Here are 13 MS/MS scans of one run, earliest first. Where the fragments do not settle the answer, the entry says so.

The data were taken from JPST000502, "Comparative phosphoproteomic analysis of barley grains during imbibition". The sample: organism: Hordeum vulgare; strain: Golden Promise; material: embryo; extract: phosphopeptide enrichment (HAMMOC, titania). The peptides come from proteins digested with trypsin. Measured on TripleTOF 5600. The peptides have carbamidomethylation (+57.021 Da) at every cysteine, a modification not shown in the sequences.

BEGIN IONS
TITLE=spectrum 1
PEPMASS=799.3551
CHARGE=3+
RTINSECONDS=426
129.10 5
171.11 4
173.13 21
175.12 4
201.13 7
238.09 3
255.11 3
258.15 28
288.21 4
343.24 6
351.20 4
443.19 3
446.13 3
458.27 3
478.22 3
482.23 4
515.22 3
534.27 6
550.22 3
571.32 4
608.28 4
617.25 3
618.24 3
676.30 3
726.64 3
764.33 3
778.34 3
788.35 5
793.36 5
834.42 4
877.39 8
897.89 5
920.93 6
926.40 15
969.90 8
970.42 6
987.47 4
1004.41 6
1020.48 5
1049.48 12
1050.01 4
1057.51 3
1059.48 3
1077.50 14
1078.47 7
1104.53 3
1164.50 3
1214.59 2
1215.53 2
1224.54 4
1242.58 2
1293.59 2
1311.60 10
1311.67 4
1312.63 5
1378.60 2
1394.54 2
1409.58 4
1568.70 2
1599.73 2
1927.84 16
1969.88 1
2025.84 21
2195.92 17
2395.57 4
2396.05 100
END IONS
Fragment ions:
351.20 y3 +FGK
1409.58 y15
897.89 y19^2
926.40 y20^2 +G
969.90 y21^2 +S
2025.84 y22 +S
2195.92 y24 +GL
258.15 b3 +SIG
987.47 b11
129.10 y1-H2O
534.27 y6-H3PO4
834.42 y10-H3PO4
482.23 y11-H3PO4^2
1020.48 y12-H3PO4
1077.50 y13-H3PO4
1311.60 y15-H3PO4
1568.70 y17-H3PO4
877.39 y20-H3PO4^2
920.93 y21-H3PO4^2
1927.84 y22-H3PO4
1004.41 y22-H2O^2
1049.48 y24-H3PO4^2
173.13 a2
793.36 p-H2O^3
2396.05 p
171.11 internal IG
Call: SIGLSSGGAEQPHGGEGGSVGGS(ph)FGK
P(correct): 0.80
Runners-up: SIGLSSGGAEQPHGGEGGS(ph)VGGSFGK (prob. 0.15)
The doubt is over which residue is modified.

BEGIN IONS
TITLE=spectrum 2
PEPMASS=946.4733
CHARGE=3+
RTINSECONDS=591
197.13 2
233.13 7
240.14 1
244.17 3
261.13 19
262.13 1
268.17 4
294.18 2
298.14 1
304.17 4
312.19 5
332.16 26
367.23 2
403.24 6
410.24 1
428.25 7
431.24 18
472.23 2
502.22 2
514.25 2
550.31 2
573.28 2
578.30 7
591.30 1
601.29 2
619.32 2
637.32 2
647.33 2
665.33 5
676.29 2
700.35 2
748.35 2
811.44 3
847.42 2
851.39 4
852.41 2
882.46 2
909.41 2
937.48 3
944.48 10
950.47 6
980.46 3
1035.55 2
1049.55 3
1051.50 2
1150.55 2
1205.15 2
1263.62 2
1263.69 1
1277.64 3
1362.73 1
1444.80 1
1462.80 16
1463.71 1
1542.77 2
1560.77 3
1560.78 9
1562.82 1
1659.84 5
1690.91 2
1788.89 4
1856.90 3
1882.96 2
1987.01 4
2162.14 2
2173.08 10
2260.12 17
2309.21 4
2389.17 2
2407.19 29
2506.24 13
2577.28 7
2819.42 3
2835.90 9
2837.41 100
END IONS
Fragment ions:
244.17 y2 +PK
428.25 y4 +PS
852.41 y7 +SRT(ph)
909.41 y8 +G
980.46 y9 +A
1051.50 y10 +A
1150.55 y11 +V
1263.62 y12 +L
1463.71 y14 +AE
1560.78 y15 +P
1659.84 y16 +V
1788.89 y17 +E
944.48 y18^2 +V
1987.01 y19 +V
2173.08 y21 +GE
2260.12 y22 +S
2407.19 y23 +F
2506.24 y24 +V
2577.28 y25 +A
261.13 b2 +M(ox)L
332.16 b3 +A
431.24 b4 +V
578.30 b5 +F
665.33 b6 +S
851.39 b8 +GE
950.47 b9 +V
1049.55 b10 +V
1277.64 b12 +EV
410.24 y4-H2O
748.35 y6-NH3
811.44 y8-H3PO4
1462.80 y15-H3PO4
1542.77 y15-H2O
1690.91 y17-H3PO4
2162.14 y22-H3PO4
2309.21 y23-H3PO4
2389.17 y23-H2O
197.13 b2-CH4SO
367.23 b4-CH4SO
647.33 b6-H2O
1205.15 b24-H3PO4^2
233.13 a2
304.17 a3
403.24 a4
550.31 a5
2837.41 p
298.14 internal PAE
Call: M(ox)LAVFSGEVVEVPAELVAAGSRT(ph)PSPK
P(correct): 0.70
Runners-up: M(ox)LAVFSGEVVEVPAELVAAGS(ph)RTPSPK (prob. 0.20); M(ox)LAVFSGEVVEVPAELVAAGSRTPS(ph)PK (prob. 0.10)
The doubt is over which residue is modified.

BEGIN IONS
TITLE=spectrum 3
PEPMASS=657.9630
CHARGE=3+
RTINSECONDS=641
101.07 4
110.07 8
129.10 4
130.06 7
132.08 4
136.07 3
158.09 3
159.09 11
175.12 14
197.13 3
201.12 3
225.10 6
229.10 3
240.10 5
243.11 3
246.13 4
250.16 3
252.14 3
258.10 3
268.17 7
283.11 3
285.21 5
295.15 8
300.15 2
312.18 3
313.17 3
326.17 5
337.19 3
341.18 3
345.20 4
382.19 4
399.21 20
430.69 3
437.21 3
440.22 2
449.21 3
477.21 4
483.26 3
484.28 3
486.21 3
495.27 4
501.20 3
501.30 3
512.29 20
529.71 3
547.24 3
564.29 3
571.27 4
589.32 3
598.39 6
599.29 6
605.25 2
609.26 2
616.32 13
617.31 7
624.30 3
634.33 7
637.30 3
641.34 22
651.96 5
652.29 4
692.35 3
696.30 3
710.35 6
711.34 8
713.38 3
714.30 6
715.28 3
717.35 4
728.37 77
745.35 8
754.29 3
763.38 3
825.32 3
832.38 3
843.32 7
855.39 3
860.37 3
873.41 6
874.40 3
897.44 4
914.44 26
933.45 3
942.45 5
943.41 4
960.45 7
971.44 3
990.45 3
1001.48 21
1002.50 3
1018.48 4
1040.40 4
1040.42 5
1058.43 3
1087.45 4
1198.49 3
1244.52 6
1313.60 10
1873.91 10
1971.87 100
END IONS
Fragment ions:
175.12 y1 +R
312.18 y2 +H
399.21 y3 +S
512.29 y4 +L
641.34 y5 +E
728.37 y6 +S
914.44 y7 +W
1001.48 y8 +S
285.21 b2 +KR
714.30 b5 +S(ph)FD
843.32 b6 +E
1058.43 b8 +QS
1244.52 b9 +W
158.09 y1-NH3
295.15 y2-NH3
382.19 y3-NH3
495.27 y4-NH3
624.30 y5-NH3
710.35 y6-H2O
711.34 y6-NH3
897.44 y7-NH3
449.21 y7-NH3^2
268.17 b2-NH3
616.32 b5-H3PO4
696.30 b5-H2O
745.35 b6-H3PO4
825.32 b6-H2O
873.41 b7-H3PO4
437.21 b7-H3PO4^2
960.45 b8-H3PO4
1040.42 b8-H2O
651.96 p-H2O^3
652.29 p-NH3^3
1971.87 p
225.10 internal SH
110.07 H immonium
159.09 W immonium
Call: KRS(ph)FDEQSWSELSHR
P(correct): 0.99

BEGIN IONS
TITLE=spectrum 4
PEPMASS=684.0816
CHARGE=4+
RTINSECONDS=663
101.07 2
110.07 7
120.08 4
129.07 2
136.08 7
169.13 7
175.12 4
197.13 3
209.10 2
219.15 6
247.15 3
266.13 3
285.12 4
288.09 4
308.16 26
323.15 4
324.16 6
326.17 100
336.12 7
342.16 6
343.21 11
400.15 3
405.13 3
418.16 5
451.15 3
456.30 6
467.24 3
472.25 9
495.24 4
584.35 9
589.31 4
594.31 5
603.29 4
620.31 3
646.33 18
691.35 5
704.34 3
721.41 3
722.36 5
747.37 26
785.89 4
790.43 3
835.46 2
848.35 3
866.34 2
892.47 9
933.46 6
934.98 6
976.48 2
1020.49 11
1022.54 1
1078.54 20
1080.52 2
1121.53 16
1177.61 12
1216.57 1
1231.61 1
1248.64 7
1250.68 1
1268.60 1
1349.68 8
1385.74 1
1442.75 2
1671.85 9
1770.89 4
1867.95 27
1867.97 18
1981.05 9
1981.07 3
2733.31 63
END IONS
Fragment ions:
175.12 y1 +R
343.21 y3 +PA
456.30 y4 +L
584.35 y5 +Q
721.41 y6 +H
835.46 y8 +GG
892.47 y9 +G
1078.54 y11 +GE
1177.61 y12 +V
589.31 y12^2
1248.64 y13 +A
1442.75 y15 +GH
785.89 y17^2 +GA
1671.85 y18 +T
1770.89 y19 +V
1867.95 y20 +P
1981.05 y21 +L
129.07 b2 +AG
418.16 b5 +SSD
866.34 b9
1231.61 y13-NH3
285.12 b4-H2O
400.15 b5-H2O
848.35 b9-H2O
101.07 a2
2733.31 p
323.15 internal GHQ
336.12 internal DGY
451.15 internal DDGY
110.07 H immonium
136.08 Y immonium
Call: AGSSDDGYLPVTGAGHAVGEGGGHQLPAR
P(correct): 0.99
Apparently also in the isolation window: VFTSWTGGGAAASR/2 at m/z 684.34, with b2 247.15, y8 646.33, y9 747.37, y10 933.46, y11 1020.49, y12 1121.53, y13 1268.60

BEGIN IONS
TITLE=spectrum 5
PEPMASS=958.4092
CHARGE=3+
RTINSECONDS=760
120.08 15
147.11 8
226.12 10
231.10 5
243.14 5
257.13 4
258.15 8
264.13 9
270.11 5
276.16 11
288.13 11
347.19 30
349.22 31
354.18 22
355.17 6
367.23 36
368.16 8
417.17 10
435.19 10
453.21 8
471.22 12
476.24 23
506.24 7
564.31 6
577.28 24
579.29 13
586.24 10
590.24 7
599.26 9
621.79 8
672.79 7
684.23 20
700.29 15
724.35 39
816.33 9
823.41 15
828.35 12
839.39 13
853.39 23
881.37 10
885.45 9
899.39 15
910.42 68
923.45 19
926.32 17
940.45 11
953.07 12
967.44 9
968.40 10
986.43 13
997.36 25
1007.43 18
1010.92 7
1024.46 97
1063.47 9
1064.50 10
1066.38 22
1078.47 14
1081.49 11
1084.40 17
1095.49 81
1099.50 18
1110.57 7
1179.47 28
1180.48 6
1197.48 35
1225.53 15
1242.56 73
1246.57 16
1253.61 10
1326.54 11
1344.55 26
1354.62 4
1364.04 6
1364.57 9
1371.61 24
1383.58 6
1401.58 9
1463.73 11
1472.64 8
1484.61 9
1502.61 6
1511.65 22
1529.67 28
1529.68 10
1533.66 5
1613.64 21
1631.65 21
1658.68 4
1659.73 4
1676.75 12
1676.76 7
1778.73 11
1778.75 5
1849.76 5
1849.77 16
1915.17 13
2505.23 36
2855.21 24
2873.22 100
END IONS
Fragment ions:
147.11 y1 +K
276.16 y2 +E
347.19 y3 +A
476.24 y4 +E
577.28 y5 +T
724.35 y6 +F
853.39 y7 +E
910.42 y8 +G
1024.46 y9 +N
1095.49 y10 +A
1242.56 y11 +F
621.79 y11^2
1371.61 y12 +E
1472.64 y13 +T
1529.68 y14 +G
1676.75 y15 +F
684.23 b7
926.32 b11
997.36 b12 +A
1084.40 b13 +S
1197.48 b14 +L
1344.55 b15 +F
1401.58 b16 +G
1502.61 b17 +T
1631.65 b18 +E
1778.73 b19 +F
1849.77 b20 +A
258.15 y2-H2O
1007.43 y9-NH3
1078.47 y10-NH3
1225.53 y11-NH3
1659.73 y15-NH3
471.22 b6-H3PO4
586.24 b7-H3PO4
700.29 b9-H3PO4
828.35 b11-H3PO4
899.39 b12-H3PO4
986.43 b13-H3PO4
1066.38 b13-H2O
1099.50 b14-H3PO4
1179.47 b14-H2O
1246.57 b15-H3PO4
1326.54 b15-H2O
1484.61 b17-H2O
1613.64 b18-H2O
2873.22 p
120.08 F immonium
Call: SGSGS(ph)LDGGGAASLFGTEFANGEFTEAEK
P(correct): 0.50
Runners-up: SGS(ph)GSLDGGGAASLFGTEFANGEFTEAEK (prob. 0.25); S(ph)GSGSLDGGGAASLFGTEFANGEFTEAEK (prob. 0.20)
The doubt is over which residue is modified.

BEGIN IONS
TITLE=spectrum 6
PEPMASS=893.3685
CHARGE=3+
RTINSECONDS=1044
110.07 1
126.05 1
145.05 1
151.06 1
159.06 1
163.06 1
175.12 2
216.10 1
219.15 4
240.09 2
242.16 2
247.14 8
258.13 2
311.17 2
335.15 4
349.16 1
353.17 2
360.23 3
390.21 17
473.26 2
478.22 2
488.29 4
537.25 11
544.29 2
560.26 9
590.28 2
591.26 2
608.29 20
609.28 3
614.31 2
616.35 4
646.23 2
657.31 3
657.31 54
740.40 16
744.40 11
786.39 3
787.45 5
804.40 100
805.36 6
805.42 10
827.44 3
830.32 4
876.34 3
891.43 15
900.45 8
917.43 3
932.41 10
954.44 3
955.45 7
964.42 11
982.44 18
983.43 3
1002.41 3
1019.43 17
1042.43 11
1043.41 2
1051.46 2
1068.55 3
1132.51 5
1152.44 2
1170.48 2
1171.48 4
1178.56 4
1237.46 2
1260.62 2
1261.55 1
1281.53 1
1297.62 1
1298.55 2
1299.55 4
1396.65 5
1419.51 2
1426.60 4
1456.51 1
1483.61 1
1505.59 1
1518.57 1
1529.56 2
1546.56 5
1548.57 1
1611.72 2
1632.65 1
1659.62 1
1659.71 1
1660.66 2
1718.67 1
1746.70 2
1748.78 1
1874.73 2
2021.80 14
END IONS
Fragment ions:
175.12 y1 +R
335.15 y2 +C
560.26 y4 +PQ
657.31 y5 +P
932.41 y7 +QM(ox)
1019.43 y8 +S
1132.51 y9 +L
1546.56 b13
1659.62 b14 +L
830.32 b14^2
1746.70 b15 +S
1874.73 b16 +Q
2021.80 b17 +M(ox)
1002.41 y8-NH3
1529.56 b13-NH3
1518.57 a13
Call: GGCEELLHDCCSQLSQM(ox)PPQCR
P(correct): 0.90

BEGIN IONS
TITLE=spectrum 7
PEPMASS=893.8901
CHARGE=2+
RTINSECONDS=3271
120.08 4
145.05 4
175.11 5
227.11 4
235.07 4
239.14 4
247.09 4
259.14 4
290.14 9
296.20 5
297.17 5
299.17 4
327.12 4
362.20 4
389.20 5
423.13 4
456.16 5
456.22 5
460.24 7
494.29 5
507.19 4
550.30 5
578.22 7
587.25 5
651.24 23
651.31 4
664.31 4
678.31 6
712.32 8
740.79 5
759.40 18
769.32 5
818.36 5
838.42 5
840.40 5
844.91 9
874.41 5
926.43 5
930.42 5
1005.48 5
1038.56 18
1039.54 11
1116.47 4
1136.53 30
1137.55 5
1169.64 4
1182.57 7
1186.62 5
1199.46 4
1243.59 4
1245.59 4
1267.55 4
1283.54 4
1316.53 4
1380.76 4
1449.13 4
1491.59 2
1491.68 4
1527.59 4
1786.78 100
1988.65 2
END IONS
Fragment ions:
290.14 y2 +DR
460.24 y4 +AV
759.40 y7 +PTT
1136.53 y10 +PLS(ph)
1283.54 y11 +M(ox)
651.24 b6
1038.56 y10-H3PO4
930.42 b9-H3PO4
844.91 p-H3PO4^2
423.13 internal GSMM(ox)
Call: DLGSMM(ox)PLS(ph)PTTAVDR
P(correct): 0.45
Runners-up: DLGSM(ox)MPLS(ph)PTTAVDR (prob. 0.45)
The doubt is over which residue is modified.

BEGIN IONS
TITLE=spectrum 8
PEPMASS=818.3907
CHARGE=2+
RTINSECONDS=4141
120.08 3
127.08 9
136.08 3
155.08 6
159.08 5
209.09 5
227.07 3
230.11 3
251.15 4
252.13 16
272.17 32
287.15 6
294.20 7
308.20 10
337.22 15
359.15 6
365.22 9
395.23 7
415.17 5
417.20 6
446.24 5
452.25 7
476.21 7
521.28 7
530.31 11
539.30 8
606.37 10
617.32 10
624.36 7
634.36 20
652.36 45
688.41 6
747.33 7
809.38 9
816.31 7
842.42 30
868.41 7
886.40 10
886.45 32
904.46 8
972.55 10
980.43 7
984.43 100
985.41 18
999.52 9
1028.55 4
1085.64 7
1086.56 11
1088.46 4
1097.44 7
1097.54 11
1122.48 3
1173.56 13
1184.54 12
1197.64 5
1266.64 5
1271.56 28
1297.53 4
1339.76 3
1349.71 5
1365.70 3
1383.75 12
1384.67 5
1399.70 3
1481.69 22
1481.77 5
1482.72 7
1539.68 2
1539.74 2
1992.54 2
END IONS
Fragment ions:
272.17 y2 +PR
984.43 y8
1184.54 y10 +SI
1271.56 y11 +S
1384.67 y12 +I
1481.69 y13 +P
155.08 b2 +GP
252.13 b3 +P
365.22 b4 +I
452.25 b5 +S
652.36 b7 +SI
886.45 y8-H3PO4
999.52 y9-H3PO4
1086.56 y10-H3PO4
1383.75 y13-H3PO4
521.28 b6-H2O
634.36 b7-H2O
1266.64 b13-H3PO4
127.08 a2
337.22 a4
809.38 p-H2O^2
Call: GPPISSIPAFETS(ph)PR
P(correct): 0.90
Runners-up: GPPISSIPAFET(ph)SPR (prob. 0.05)
The doubt is over which residue is modified.

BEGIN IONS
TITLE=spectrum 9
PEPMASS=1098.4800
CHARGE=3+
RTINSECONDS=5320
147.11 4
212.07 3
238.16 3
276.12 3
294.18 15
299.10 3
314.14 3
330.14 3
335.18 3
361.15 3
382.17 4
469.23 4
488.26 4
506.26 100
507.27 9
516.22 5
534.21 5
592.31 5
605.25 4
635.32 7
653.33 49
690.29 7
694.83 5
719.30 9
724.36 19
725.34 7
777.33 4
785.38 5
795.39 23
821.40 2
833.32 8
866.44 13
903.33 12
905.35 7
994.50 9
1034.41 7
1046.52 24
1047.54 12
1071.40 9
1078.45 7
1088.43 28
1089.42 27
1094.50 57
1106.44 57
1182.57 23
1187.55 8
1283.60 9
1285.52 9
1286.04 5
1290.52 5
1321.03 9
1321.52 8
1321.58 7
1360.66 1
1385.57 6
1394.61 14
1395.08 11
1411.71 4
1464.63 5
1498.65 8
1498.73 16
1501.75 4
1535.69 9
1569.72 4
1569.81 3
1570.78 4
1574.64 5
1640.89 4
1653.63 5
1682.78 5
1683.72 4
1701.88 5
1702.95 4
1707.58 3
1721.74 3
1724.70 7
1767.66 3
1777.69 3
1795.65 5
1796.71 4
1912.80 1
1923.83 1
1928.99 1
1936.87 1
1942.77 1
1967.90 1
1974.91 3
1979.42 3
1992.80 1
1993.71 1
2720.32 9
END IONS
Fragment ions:
147.11 y1 +K
294.18 y2 +F
506.26 y4 +PD
653.33 y5 +F
724.36 y6 +A
795.39 y7 +A
866.44 y8 +A
994.50 y9 +Q
1182.57 y11 +ST
1498.73 y14 +SQT
785.38 y15^2 +A
1094.50 y21^2
1187.55 y22^2 +W
276.12 b3 +SST
534.21 b5 +EE
605.25 b6 +A
833.32 b8 +NN
1106.44 b10 +SW
1290.52 b12 +PS
1653.63 b15 +S(ph)PV
1724.70 b16 +A
635.32 y5-H2O
903.33 b9-NH3
1088.43 b10-H2O
1089.42 b10-NH3
1777.69 b17-H2O
1912.80 b19-H3PO4
1992.80 b19-H2O
1078.45 a10
Call: SSTEEANNSWPSS(ph)PVAASQTSTQAAAFPDFK
P(correct): 0.95

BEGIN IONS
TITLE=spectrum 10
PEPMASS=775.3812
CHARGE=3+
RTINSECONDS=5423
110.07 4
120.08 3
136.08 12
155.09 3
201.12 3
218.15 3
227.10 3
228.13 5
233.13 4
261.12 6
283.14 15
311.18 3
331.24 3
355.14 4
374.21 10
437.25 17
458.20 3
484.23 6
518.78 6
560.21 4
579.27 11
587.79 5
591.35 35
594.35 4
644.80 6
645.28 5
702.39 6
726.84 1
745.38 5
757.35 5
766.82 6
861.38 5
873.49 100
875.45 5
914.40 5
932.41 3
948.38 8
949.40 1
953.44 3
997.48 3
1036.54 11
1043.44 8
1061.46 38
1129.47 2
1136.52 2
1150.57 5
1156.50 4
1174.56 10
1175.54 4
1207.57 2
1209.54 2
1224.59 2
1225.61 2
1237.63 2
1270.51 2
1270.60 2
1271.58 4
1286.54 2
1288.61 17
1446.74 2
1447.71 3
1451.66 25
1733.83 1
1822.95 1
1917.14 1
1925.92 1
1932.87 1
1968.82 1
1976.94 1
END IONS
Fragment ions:
218.15 y2 +AK
331.24 y3 +L
591.35 y5 +PY
873.49 y8 +PGQ
437.25 y8^2
1036.54 y9 +Y
518.78 y9^2
1150.57 y10 +N
861.38 b7
932.41 b8 +A
1061.46 b9 +E
1174.56 b10 +L
1288.61 b11 +N
1451.66 b12 +Y
201.12 y2-NH3
702.39 y6-NH3
1446.74 y13-NH3
914.40 b8-H2O
1043.44 b9-H2O
1224.59 b11-CH4SO
1270.60 b11-H2O
1271.58 b11-NH3
228.13 internal LN
261.12 internal YP
283.14 internal PGQ
136.08 Y immonium
Call: LPEWM(ox)TSAELNYPGQPYLAK
P(correct): 0.90

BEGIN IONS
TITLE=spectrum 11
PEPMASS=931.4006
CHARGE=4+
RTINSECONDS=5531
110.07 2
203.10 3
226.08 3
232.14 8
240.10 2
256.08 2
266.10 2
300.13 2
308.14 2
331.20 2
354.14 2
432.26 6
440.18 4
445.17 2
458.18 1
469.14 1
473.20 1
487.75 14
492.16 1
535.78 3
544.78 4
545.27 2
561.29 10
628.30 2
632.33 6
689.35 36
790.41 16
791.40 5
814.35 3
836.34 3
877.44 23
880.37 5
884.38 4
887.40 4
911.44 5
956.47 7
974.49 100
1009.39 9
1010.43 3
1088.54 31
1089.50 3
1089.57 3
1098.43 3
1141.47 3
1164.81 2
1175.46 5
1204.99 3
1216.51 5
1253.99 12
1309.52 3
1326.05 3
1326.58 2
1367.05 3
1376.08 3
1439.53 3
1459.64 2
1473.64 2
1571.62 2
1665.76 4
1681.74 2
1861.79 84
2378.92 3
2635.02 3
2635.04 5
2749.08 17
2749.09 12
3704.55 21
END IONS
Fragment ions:
232.14 y2 +GR
331.20 y3 +V
432.26 y4 +T
561.29 y5 +E
632.33 y6 +A
689.35 y7 +G
790.41 y8 +T
877.44 y9 +S
974.49 y10 +P
487.75 y10^2
1088.54 y11 +N
544.78 y11^2
203.10 b2 +TT
880.37 b8
1009.39 b9 +E
2378.92 b23
1253.99 b24^2 +Q
836.34 b24^3
2635.04 b25 +Q
2749.09 b26 +N
956.47 y10-H2O
458.18 b5-H3PO4
911.44 b9-H3PO4
1175.46 b11-H3PO4
1439.53 b13-H2O
1204.99 b24-H3PO4^2
1309.52 b25-NH3^2
1326.05 b26-H3PO4^2
1861.79 p^2
473.20 internal SEQQ
110.07 H immonium
Call: TTDAS(ph)PAREPS(ph)PSNPAHAGASSEQQNPSTGAETVGR
P(correct): 0.70
Runners-up: anything else (prob. 0.30)

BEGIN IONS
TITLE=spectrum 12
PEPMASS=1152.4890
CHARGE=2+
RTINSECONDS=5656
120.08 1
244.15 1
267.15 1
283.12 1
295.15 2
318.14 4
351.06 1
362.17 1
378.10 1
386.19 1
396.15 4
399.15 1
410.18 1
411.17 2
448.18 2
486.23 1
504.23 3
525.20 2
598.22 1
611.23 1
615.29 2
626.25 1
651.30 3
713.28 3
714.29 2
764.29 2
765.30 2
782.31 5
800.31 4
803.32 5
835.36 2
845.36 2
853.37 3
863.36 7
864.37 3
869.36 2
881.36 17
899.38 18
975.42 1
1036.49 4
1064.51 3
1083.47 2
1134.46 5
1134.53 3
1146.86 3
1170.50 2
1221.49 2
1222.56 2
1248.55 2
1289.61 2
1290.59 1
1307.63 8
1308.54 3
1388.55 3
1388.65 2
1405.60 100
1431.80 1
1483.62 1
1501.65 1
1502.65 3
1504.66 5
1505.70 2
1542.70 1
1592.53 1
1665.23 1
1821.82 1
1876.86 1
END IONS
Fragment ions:
1308.54 y12
1405.60 y13 +P
1504.66 y14 +V
713.28 b6
800.31 b7 +S
899.38 b8 +V
1083.47 b10 +PS
1170.50 b11 +S
1501.65 b14 +PAY
1307.63 y13-H3PO4
845.36 y16-NH3^2
318.14 b3-H2O
782.31 b7-H2O
295.15 internal FF
525.20 internal FFDD
120.08 F immonium
Call: STFFDDSVPSSPAYTSGFS(ph)PK
P(correct): 0.85
Runners-up: anything else (prob. 0.15)

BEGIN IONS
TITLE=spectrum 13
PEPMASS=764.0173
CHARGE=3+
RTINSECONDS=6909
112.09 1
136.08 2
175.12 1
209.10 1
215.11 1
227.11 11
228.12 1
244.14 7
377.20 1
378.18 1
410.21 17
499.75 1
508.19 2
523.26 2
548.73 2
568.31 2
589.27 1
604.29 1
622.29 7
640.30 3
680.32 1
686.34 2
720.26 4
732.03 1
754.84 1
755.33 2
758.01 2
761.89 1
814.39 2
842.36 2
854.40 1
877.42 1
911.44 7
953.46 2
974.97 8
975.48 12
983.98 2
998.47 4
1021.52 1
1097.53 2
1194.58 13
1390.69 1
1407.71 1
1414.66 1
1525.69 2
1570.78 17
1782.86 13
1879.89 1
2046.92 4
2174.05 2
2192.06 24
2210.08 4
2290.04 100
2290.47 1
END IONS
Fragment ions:
175.12 y1 +R
523.26 y5
686.34 y6 +Y
814.39 y7 +Q
911.44 y8 +P
998.47 y9 +S
499.75 y9^2
1097.53 y10 +V
1194.58 y11 +P
1407.71 y13 +GR
1570.78 y14 +Y
1782.86 y16 +PD
2046.92 y18 +PS(ph)
244.14 b2 +SR
508.19 b4 +PS(ph)
720.26 b6 +PD
548.73 b9^2 +YGR
377.20 y3-H2O
378.18 y3-NH3
1390.69 y13-NH3
974.97 y18-H3PO4^2
227.11 b2-NH3
410.21 b4-H3PO4
622.29 b6-H3PO4
758.01 p-H2O^3
2290.04 p
589.27 internal PDYGR
112.09 R-NH3 immonium
136.08 Y immonium
Call: SRPS(ph)PDYGRPVSPQYGAYGR
P(correct): 0.99